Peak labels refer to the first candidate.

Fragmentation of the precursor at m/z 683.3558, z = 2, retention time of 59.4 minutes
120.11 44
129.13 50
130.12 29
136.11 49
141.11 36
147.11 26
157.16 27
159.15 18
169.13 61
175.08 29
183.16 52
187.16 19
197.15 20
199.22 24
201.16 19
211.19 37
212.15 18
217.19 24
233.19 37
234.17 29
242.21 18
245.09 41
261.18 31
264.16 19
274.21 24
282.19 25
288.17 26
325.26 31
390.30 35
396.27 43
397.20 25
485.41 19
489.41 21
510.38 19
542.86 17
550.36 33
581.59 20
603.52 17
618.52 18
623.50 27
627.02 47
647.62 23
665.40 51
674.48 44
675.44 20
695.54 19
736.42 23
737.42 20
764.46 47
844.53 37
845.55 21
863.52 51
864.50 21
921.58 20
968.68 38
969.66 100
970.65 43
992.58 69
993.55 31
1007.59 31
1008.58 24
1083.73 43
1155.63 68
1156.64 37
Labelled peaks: [(120.11, "imm. F"), (136.11, "imm. Y"), (157.16, "y1-H2O"), (175.08, "y1"), (183.16, "a2"), (211.19, "b2"), (274.21, "y2"), (485.41, "b4-H2O"), (550.36, "y4"), (627.02, "y10++"), (665.40, "y5"), (674.48, "prec-H2O++"), (764.46, "y6"), (863.52, "y7"), (864.50, "y7 iso1"), (992.58, "y8"), (993.55, "y8 iso1"), (1155.63, "y9"), (1156.64, "y9 iso1")]
Interpretation: LPYEVVDFEVR (very strong)
Modifications: none
Calculated mass: 1364.6976 Da
Precursor mass error: -0.4 ppm
Explained intensity: 37%
Organism: Exaiptasia diaphana
Observed mass: 1364.697 Da
Order not shown by the fragments: F8-E9

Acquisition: Sample from Exaiptasia diaphana. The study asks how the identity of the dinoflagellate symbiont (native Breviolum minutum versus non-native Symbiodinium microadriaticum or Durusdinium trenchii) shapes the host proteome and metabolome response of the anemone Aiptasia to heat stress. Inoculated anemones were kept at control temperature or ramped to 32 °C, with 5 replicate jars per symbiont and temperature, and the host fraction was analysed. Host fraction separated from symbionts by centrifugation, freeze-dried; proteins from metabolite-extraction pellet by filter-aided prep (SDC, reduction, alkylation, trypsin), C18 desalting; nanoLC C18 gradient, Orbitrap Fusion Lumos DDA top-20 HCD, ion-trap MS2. The sample: material: host tissue fraction (symbionts removed). Protein cleavage by trypsin. The instrument was Orbitrap Fusion Lumos, and the fragmentation method was HCD. Fragments were measured at unit resolution, so match them within 0.5 m/z.